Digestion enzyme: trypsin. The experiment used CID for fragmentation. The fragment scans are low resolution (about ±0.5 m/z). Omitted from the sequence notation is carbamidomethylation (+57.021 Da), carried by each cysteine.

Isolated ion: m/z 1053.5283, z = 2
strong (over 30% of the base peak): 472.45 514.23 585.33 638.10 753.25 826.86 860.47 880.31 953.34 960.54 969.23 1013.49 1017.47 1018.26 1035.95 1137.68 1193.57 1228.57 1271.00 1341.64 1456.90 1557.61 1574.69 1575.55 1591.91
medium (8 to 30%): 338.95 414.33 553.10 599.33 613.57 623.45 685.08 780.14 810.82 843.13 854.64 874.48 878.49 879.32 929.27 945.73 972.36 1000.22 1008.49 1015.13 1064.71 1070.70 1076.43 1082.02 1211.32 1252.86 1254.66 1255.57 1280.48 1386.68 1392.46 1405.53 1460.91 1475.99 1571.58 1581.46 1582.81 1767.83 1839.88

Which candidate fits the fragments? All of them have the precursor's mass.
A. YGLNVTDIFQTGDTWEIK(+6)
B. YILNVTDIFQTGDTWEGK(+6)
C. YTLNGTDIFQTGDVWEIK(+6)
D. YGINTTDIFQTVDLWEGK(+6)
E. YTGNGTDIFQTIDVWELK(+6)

Best fit: D

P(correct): 99%
Peaks accounted for: {"y3": 338.95, "y5": 638.10, "y6": 753.25, "y8": 953.34, "y10": 1228.57, "y11": 1341.64, "y12": 1456.90, "y13": 1557.61, "y17(2+)": 972.36, "b8": 878.49, "b11": 1254.66, "b14": 1581.46, "b15": 1767.83, "b9-NH3": 1008.49}